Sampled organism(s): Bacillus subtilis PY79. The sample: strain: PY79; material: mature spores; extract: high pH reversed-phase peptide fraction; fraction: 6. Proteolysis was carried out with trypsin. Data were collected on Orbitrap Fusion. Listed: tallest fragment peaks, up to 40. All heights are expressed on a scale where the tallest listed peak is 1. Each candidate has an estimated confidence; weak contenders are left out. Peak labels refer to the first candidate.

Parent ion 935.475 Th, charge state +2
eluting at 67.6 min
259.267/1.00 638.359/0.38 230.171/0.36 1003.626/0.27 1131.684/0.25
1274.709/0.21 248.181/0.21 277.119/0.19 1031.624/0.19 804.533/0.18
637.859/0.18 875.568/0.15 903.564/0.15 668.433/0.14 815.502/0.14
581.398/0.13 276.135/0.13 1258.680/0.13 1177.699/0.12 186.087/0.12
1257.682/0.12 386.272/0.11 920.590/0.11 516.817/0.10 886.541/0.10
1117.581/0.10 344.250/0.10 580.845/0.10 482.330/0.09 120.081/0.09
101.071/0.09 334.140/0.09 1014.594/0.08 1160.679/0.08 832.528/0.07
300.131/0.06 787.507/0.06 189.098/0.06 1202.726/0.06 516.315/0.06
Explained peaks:
immonium Q 101.071
immonium F 120.081
intact tag 230.171
y2-18 276.135
y2-17 277.119
internal GGGQ 300.131
y3-17 334.140
b1 386.272
b2-17 482.330
b3-17 581.398
b9^2 637.859
b4-17 668.433
a5 804.533
b5-17 815.502
b5 832.528
a6 875.568
b6-17 886.541
b6 903.564
b7-18 1014.594
b9-17 1257.682
b9-17 iso1 1258.680
b9 1274.709
ID: (+229.16)-RLVSFAEQNMGGGQF [0.80]; else (+229.16)-RLVSFAQENMGGGQF [0.05]
These differ by one swap of neighbours.
Observed mass: 1868.935 Da